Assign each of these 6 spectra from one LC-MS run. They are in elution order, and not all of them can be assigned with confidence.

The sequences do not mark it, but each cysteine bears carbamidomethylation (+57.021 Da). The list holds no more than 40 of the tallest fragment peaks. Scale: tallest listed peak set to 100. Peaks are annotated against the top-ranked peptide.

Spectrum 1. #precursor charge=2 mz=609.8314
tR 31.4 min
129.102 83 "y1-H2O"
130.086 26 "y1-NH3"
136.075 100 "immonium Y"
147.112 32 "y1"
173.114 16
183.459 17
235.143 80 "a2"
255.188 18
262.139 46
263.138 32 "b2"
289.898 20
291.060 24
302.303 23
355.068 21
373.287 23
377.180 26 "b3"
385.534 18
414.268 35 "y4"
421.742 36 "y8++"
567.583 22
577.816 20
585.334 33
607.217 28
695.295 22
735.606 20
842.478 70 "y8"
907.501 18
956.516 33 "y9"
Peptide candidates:
#1 YVNPVMTPVAK	0.90
Error: +0.3 ppm; Residues the ladder does not order: Y1-V2, P4-T7, P8-A10

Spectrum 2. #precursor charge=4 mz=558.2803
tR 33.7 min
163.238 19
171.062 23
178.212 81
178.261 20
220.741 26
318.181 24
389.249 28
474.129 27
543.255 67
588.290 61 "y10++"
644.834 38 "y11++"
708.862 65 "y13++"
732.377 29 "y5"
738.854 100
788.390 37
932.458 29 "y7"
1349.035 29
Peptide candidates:
#1 QAGMQVGAAGALSGVAEYEKHR	0.60
#2 other	0.40

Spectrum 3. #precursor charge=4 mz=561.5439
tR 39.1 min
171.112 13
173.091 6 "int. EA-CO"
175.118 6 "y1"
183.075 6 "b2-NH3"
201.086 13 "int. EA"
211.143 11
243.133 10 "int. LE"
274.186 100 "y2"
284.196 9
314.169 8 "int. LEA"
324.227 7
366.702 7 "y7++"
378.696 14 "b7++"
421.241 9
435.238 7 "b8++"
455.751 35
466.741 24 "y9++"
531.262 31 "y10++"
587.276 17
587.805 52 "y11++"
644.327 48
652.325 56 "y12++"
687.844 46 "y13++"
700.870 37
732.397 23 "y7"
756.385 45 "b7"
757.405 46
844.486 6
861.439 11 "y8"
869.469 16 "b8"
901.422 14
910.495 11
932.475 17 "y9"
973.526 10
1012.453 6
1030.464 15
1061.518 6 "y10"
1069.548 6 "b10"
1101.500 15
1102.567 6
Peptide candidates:
#1 AQKLEADLAELEAEGAKSDVR	0.99
Error: +1.1 ppm; Taxon: Mycolicibacterium smegmatis; Residues the ladder does not order: A1-D7, G15-D19

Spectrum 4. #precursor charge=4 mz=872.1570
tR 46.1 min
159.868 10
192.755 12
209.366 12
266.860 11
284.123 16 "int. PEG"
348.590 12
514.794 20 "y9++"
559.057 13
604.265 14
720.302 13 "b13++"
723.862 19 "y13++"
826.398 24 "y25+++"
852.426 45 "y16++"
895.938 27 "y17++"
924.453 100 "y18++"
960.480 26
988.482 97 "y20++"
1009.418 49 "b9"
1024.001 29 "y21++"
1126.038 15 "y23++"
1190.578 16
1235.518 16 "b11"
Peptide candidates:
#1 SESERSEGFPEGFAGAGSGSLSSEDAAELEALRR	0.90
Error: +0.3 ppm; Taxon: Mycolicibacterium smegmatis; Residues the ladder does not order: S1-F9, P10-E11, G12-F13, G15-A16, G19-L21, S22-D25, A26-R34

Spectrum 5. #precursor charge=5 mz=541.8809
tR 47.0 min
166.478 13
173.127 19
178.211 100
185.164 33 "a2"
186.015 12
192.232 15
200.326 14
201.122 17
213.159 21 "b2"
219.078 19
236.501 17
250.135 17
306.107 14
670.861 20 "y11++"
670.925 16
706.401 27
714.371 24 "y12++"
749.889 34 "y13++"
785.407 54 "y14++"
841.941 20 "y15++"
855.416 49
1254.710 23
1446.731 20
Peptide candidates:
#1 VLDMASAYATLAASGVYHKPHFVEK	0.90
Error: -0.1 ppm; Taxon: Mycolicibacterium smegmatis; Residues the ladder does not order: V1-L2, D3-T10, G15-K25

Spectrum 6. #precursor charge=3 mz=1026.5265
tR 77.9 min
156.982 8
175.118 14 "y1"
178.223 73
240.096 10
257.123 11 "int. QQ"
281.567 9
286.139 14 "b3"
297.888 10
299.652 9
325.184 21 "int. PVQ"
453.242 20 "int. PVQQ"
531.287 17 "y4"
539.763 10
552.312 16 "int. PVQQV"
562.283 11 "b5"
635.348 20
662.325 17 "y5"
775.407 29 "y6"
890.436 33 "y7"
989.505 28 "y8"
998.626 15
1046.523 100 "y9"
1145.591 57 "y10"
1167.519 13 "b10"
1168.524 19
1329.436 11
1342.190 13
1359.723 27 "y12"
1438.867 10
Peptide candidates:
#1 AVDYLSDQQFPVQQVTIVGVDLMQVER	0.90
Error: +1.2 ppm; Residues the ladder does not order: A1-D3, Y4-L5, S6-F10, P11-V15, T16-I17, Q24-E26

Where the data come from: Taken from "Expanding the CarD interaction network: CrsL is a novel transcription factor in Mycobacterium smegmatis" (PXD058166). The sample originates from Mycolicibacterium smegmatis. Sample details: material: cells; genotype: CarD-FLAG; treatment: anhydrotetracycline induction; dose: 1 ng/mL anhydrotetracycline; time: stationary phase (24 h); medium: Middlebrook 7H9 with 0.2% glycerol and 0.05% Tween 80; extract: anti-FLAG immunoprecipitation eluate. Digestion enzyme: trypsin. Fragmentation by HCD; spectra measured on Orbitrap Fusion Lumos.